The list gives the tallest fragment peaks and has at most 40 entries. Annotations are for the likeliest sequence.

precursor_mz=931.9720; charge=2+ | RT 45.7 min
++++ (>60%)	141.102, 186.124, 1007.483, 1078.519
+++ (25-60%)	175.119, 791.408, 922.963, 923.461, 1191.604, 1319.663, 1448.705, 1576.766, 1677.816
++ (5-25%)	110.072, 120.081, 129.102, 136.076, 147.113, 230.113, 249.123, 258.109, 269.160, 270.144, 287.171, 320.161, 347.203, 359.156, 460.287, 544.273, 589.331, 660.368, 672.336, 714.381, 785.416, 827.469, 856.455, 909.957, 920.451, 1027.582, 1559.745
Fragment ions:
y1 +R: 175.119
y3 +TA: 347.203
y4 +L: 460.287
y5 +E: 589.331
y6 +A: 660.368
y7 +M: 791.408
y8 +E: 920.451
y9 +S: 1007.483
y10 +A: 1078.519
y11 +L: 1191.604
y12 +Q: 1319.663
y13 +E: 1448.705
y14 +Q: 1576.766
y15 +T: 1677.816
b1 +[+57.0215]-K: 186.124
b2 +T: 287.171
b4 +QE: 544.273
b5 +Q: 672.336
b6 +L: 785.416
b7 +A: 856.455
y14-NH3: 1559.745
b2-H2O: 269.160
b2-NH3: 270.144
precursor-H2O++: 922.963
precursor-NH3++: 923.461
TQ internal: 230.113
QE internal: 258.109
TQE internal: 359.156
Leading candidate: [+57.0215]-KTQEQLASEMAELTAR
Assignment confidence: good
PTMs: carbamidomethylation on the N-terminus | Molecular formula: C76H131N23O29S | Error: +4.9 ppm | Explained intensity: 78% | Neutral mass: 1861.929 Da

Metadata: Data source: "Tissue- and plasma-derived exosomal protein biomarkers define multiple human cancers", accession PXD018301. Species in the dataset: Homo sapiens and Mus musculus. Sample details: strain: 4T1 (breast cancer cell line); material: exosomes from cell culture supernatant; extract: sequential ultracentrifugation, tryptic digest. Enzymatic digestion was performed using trypsin. The peptide ions were fragmented by HCD.